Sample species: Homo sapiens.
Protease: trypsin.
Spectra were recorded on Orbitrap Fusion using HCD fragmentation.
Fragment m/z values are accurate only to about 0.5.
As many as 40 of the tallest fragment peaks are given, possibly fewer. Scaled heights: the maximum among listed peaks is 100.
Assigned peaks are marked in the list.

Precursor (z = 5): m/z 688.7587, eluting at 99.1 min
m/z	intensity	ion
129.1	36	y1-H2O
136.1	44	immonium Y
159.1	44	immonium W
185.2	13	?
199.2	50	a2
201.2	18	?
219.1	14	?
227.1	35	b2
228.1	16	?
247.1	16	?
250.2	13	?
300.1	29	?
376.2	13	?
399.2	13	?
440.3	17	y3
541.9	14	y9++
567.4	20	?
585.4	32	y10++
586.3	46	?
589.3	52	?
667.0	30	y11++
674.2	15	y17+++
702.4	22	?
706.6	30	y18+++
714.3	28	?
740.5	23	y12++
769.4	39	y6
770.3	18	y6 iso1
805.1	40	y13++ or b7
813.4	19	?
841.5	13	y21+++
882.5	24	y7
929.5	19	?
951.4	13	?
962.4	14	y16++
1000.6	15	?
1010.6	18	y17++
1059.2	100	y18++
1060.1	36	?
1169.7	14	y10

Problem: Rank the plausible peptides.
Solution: ILWSFGTLNYKPPNAEEFYSSLISEIHRK
P(correct): 0.99
Close rivals: none close